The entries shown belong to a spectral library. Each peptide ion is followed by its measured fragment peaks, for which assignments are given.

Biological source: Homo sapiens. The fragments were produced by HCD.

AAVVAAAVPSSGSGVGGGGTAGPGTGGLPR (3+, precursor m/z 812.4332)
{"mz": 101.072, "i": 87}
{"mz": 136.077, "i": 83}
{"mz": 143.082, "i": 122} <b2>
{"mz": 173.130, "i": 210}
{"mz": 175.120, "i": 126} <y1>
{"mz": 197.130, "i": 152} <int. VP>
{"mz": 201.125, "i": 200}
{"mz": 214.120, "i": 156} <int. AAA>
{"mz": 242.151, "i": 486} <b3>
{"mz": 255.147, "i": 64} <y2-NH3>
{"mz": 268.169, "i": 64} <int. AVP>
{"mz": 270.184, "i": 71} <int. AVV>
{"mz": 272.173, "i": 380} <y2>
{"mz": 274.189, "i": 343}
{"mz": 285.158, "i": 144}
{"mz": 285.195, "i": 113}
{"mz": 313.189, "i": 403} <int. VAAA>
{"mz": 313.225, "i": 99} <a4>
{"mz": 341.221, "i": 259} <b4>
{"mz": 357.252, "i": 79}
{"mz": 367.239, "i": 67}
{"mz": 368.711, "i": 82} <y8-H2O²⁺>
{"mz": 377.715, "i": 119} <y8²⁺>
{"mz": 384.224, "i": 275}
{"mz": 406.227, "i": 93} <y9²⁺>
{"mz": 412.258, "i": 405} <b5>
{"mz": 438.278, "i": 82}
{"mz": 455.261, "i": 387}
{"mz": 483.297, "i": 524} <b6>
{"mz": 499.302, "i": 211} <y5>
{"mz": 509.311, "i": 68}
{"mz": 511.329, "i": 69}
{"mz": 526.337, "i": 89} <a7>
{"mz": 544.278, "i": 120}
{"mz": 554.333, "i": 983} <b7>
{"mz": 572.268, "i": 194}
{"mz": 582.366, "i": 207}
{"mz": 600.352, "i": 69} <y6>
{"mz": 653.403, "i": 372} <b8>
{"mz": 657.375, "i": 66} <y7>
{"mz": 754.426, "i": 505} <y8>
{"mz": 796.896, "i": 125}
{"mz": 832.454, "i": 70}
{"mz": 882.486, "i": 396} <y10>
{"mz": 882.942, "i": 459} <y22-H2O²⁺>
{"mz": 887.465, "i": 84}
{"mz": 891.945, "i": 999} <y22²⁺>
{"mz": 901.423, "i": 69}
{"mz": 932.471, "i": 85} <y23-H2O²⁺>
{"mz": 941.476, "i": 96} <y23²⁺>
{"mz": 947.484, "i": 88}
{"mz": 954.430, "i": 156}
{"mz": 972.447, "i": 104}
{"mz": 983.523, "i": 110} <y11>
{"mz": 1040.557, "i": 118} <y12>
{"mz": 1076.536, "i": 84}
{"mz": 1097.593, "i": 123}
{"mz": 1147.563, "i": 92}
{"mz": 1154.607, "i": 145} <y14>
{"mz": 1155.586, "i": 89}
{"mz": 1193.600, "i": 109} <y15-H2O>
{"mz": 1211.621, "i": 513} <y15>
{"mz": 1213.607, "i": 81}
{"mz": 1367.707, "i": 70} <y17>
Posterior probability: 99%

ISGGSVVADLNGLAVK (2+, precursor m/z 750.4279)
{"mz": 129.102, "i": 82} <y1-H2O>
{"mz": 130.086, "i": 38} <y1-NH3>
{"mz": 136.075, "i": 95}
{"mz": 147.112, "i": 97} <y1>
{"mz": 173.128, "i": 264} <a2>
{"mz": 187.144, "i": 37}
{"mz": 201.123, "i": 229} <b2>
{"mz": 202.082, "i": 155} <int. SGG>
{"mz": 226.119, "i": 77}
{"mz": 228.133, "i": 72} <int. LN>
{"mz": 240.133, "i": 78} <b3-H2O>
{"mz": 246.181, "i": 74} <y2>
{"mz": 271.104, "i": 159}
{"mz": 283.141, "i": 83}
{"mz": 289.115, "i": 195} <int. SGGS>
{"mz": 301.152, "i": 87} <int. GGSV>
{"mz": 317.220, "i": 100} <y3>
{"mz": 342.178, "i": 54}
{"mz": 352.162, "i": 40}
{"mz": 356.193, "i": 36} <int. NGLA>
{"mz": 360.190, "i": 115}
{"mz": 369.216, "i": 34}
{"mz": 370.173, "i": 254}
{"mz": 374.206, "i": 101} <a5>
{"mz": 384.187, "i": 157} <b5-H2O>
{"mz": 388.184, "i": 252}
{"mz": 395.137, "i": 36}
{"mz": 402.202, "i": 98} <b5>
{"mz": 455.263, "i": 73}
{"mz": 473.275, "i": 91} <a6>
{"mz": 483.257, "i": 95} <b6-H2O>
{"mz": 487.255, "i": 118}
{"mz": 487.325, "i": 88} <y5>
{"mz": 501.269, "i": 98} <b6>
{"mz": 513.270, "i": 54}
{"mz": 580.882, "i": 49}
{"mz": 582.332, "i": 54} <b7-H2O>
{"mz": 600.341, "i": 57} <b7>
{"mz": 601.369, "i": 140} <y6>
{"mz": 603.832, "i": 40}
{"mz": 604.334, "i": 65}
{"mz": 655.357, "i": 60}
{"mz": 693.889, "i": 71} <y15²⁺>
{"mz": 703.780, "i": 37}
{"mz": 714.454, "i": 132} <y7>
{"mz": 746.883, "i": 37}
{"mz": 829.481, "i": 329} <y8>
{"mz": 900.517, "i": 984} <y9>
{"mz": 901.535, "i": 93}
{"mz": 982.558, "i": 60} <y10-NH3>
{"mz": 987.533, "i": 37}
{"mz": 999.585, "i": 999} <y10>
{"mz": 1000.616, "i": 98}
{"mz": 1070.550, "i": 46} <b12>
{"mz": 1098.652, "i": 255} <y11>
{"mz": 1185.714, "i": 90}
{"mz": 1197.100, "i": 36}
{"mz": 1226.690, "i": 35}
{"mz": 1242.737, "i": 86}
{"mz": 1247.757, "i": 36}
{"mz": 1299.726, "i": 316} <y14>
{"mz": 1368.783, "i": 78}
{"mz": 1386.762, "i": 343} <y15>
{"mz": 1402.721, "i": 49}
Posterior probability: 99%

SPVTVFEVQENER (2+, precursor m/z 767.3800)
{"mz": 110.071, "i": 431}
{"mz": 112.087, "i": 36} <imm. R-NH3>
{"mz": 115.086, "i": 51}
{"mz": 116.070, "i": 34}
{"mz": 120.081, "i": 312} <imm. F>
{"mz": 129.102, "i": 999}
{"mz": 130.085, "i": 49}
{"mz": 131.523, "i": 43}
{"mz": 136.075, "i": 488}
{"mz": 147.112, "i": 96}
{"mz": 155.081, "i": 51}
{"mz": 155.118, "i": 50}
{"mz": 157.097, "i": 370} <a2>
{"mz": 158.092, "i": 73} <y1-NH3>
{"mz": 159.076, "i": 58}
{"mz": 159.092, "i": 45}
{"mz": 169.133, "i": 216} <int. PV-CO>
{"mz": 175.118, "i": 297} <y1>
{"mz": 185.091, "i": 447} <b2>
{"mz": 187.070, "i": 43}
{"mz": 195.111, "i": 69}
{"mz": 197.127, "i": 93} <int. PV>
{"mz": 198.122, "i": 47}
{"mz": 200.140, "i": 41}
{"mz": 204.134, "i": 49}
{"mz": 212.141, "i": 50}
{"mz": 216.133, "i": 181}
{"mz": 237.123, "i": 248}
{"mz": 258.107, "i": 46} <int. QE>
{"mz": 262.153, "i": 43}
{"mz": 266.149, "i": 194} <b3-H2O>
{"mz": 277.118, "i": 65} <int. FE>
{"mz": 280.163, "i": 156}
{"mz": 284.160, "i": 99} <b3>
{"mz": 298.178, "i": 58}
{"mz": 304.161, "i": 46} <y2>
{"mz": 348.963, "i": 44}
{"mz": 367.195, "i": 419} <b4-H2O>
{"mz": 385.207, "i": 94} <b4>
{"mz": 403.775, "i": 46}
{"mz": 418.197, "i": 88} <y3>
{"mz": 466.262, "i": 84} <b5-H2O>
{"mz": 499.288, "i": 51}
{"mz": 533.290, "i": 48}
{"mz": 547.253, "i": 47} <y4>
{"mz": 633.271, "i": 49}
{"mz": 658.282, "i": 54} <y5-NH3>
{"mz": 675.302, "i": 82} <y5>
{"mz": 721.556, "i": 54}
{"mz": 751.353, "i": 162}
{"mz": 774.373, "i": 286} <y6>
{"mz": 870.137, "i": 46}
{"mz": 903.407, "i": 183} <y7>
{"mz": 908.432, "i": 62}
{"mz": 914.419, "i": 260}
{"mz": 974.053, "i": 49}
{"mz": 1050.476, "i": 641} <y8>
{"mz": 1061.498, "i": 61}
{"mz": 1062.495, "i": 62}
{"mz": 1149.546, "i": 223} <y9>
{"mz": 1190.521, "i": 93}
{"mz": 1250.611, "i": 392} <y10>
{"mz": 1319.570, "i": 71}
{"mz": 1320.516, "i": 57}
Posterior probability: 99%